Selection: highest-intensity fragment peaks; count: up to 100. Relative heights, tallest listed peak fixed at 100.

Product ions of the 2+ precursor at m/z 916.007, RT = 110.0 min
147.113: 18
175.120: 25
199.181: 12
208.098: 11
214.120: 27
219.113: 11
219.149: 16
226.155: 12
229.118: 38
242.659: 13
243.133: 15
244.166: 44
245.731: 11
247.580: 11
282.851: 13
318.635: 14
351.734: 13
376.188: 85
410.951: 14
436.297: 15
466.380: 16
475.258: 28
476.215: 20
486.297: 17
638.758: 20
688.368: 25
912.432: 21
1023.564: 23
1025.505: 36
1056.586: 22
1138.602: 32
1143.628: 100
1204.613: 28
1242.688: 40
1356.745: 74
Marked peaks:
y1 147.113
y2 244.166
y4 486.297
y9 1056.586
y10 1143.628
y11 1242.688
y12 1356.745
b2 229.118
b3 376.188
b4 475.258
b6 688.368
y2-H2O 226.155
int. VN 214.120
int. LE 243.133
int. DFVN 476.215
Top candidate: IDFVNVSSQLLEELPK
Est. probability: 0.99
Modified residues: none; Molecular formula: C83H135N19O27; Calculated monoisotopic mass: 1829.9775 Da; Intensity explained: 61%; Source protein: Exocyst complex component 1 (Exoc1, Q6P1Y9); Residues: 127-142; Taxon: Mus musculus; Measured neutral mass: 1829.999 Da

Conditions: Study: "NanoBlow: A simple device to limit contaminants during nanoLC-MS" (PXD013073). Source species: Mus musculus. For digestion, trypsin was used. Instrument: Q Exactive (fragmentation by HCD).